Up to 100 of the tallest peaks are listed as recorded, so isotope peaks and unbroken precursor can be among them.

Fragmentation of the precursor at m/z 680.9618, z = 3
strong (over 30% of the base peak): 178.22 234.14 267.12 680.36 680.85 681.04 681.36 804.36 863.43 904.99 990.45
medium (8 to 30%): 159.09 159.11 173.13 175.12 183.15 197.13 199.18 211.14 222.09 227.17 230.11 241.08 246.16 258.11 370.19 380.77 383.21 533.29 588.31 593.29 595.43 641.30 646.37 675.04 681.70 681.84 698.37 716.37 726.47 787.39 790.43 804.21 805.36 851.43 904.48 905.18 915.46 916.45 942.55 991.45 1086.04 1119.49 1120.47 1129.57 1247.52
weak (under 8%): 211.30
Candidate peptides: {"MYQEEIQEWYEEHAR": "99%"}
Formula: C90H125N23O30S; Calculated mass: 2039.8683 Da; Protein match: Two pore channel protein 1 (TPCN1, Q9ULQ1); Taxon: Homo sapiens; Observed mass: 2039.864 Da; Order taken from the database: M1-I6
Labelled peaks: 175.12 y1, 246.16 y2, 383.21 y3, 641.30 y5, 804.36 y6, 990.45 y7, 1119.49 y8, 1247.52 y9, 267.12 a2, 159.09 immonium W, 805.36 y6+i, 991.45 y7+i
Probable co-eluting peptide: RLLLVMTDQTSHLALDSK, charge 3, m/z 681.04; its peaks: 234.14 y2, 533.29 y5, 595.43 b5, 726.47 b6, 942.55 b8

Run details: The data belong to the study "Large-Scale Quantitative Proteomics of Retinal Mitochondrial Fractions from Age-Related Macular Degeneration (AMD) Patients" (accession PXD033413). The sample was taken from Homo sapiens. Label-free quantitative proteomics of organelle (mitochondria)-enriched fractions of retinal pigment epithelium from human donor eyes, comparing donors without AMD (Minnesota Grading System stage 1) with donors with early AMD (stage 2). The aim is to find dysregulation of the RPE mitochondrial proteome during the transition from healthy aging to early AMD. Protease used: trypsin. The experiment used Orbitrap Fusion Lumos as its mass spectrometer.